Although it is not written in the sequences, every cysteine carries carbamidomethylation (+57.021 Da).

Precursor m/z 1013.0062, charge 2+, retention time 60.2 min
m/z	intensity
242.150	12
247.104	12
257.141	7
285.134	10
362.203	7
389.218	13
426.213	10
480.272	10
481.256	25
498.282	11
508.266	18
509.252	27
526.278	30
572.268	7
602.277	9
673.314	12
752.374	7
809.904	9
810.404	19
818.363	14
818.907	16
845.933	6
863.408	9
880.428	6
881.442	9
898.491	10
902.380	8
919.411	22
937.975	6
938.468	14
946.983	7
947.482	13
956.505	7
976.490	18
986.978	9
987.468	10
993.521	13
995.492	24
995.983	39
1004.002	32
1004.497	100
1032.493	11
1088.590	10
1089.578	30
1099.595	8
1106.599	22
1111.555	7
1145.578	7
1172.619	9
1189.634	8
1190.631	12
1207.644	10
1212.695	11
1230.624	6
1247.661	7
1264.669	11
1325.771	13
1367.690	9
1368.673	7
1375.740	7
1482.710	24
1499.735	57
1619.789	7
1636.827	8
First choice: QIFHPEQLITGKEDAANN
Certainty: low
Runners-up: QLFHPEQLITGKEDAANN [low]
Leucine and isoleucine cannot be told apart here.
Neutral mass: 2023.998 Da
Matched peaks, taking the likeliest candidate: b2 = 242.15; y2 = 247.10; internal-FH-CO = 257.14; internal-FH = 285.13; b3 = 389.22; a4 = 498.28; b4-H2O = 508.27; b4-NH3 = 509.25; b4 = 526.28; b6 = 752.37; b14-NH3 2+ = 810.40; y8 = 818.36; b15-NH3 2+ = 845.93; b7-NH3 = 863.41; b7 = 880.43; b16-NH3 2+ = 881.44; y9-NH3 = 902.38; y9 = 919.41; b17-H2O 2+ = 937.98; b17-NH3 2+ = 938.47; b17 2+ = 946.98; b17 2+ 13C = 947.48; b8-NH3 = 976.49; b8 = 993.52; precursor-H2O 2+ = 1004.00; precursor-NH3 2+ = 1004.50; y10 = 1032.49; b9-H2O = 1088.59; b9-NH3 = 1089.58; b9 = 1106.60; y11 = 1145.58; b10-H2O = 1189.63; b10-NH3 = 1190.63; b10 = 1207.64; b11 = 1264.67; b12-NH3 = 1375.74; y14-NH3 = 1482.71; y14 = 1499.74; b14-NH3 = 1619.79; b14 = 1636.83

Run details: Sample source (organism): Homo sapiens. Experimental condition: material: lung tissue; clinical group: lung adenocarcinoma tumor; method: nanoLC-MS/MS, Q Exactive Plus, data-dependent, label-free. Which fragmentation method? HCD.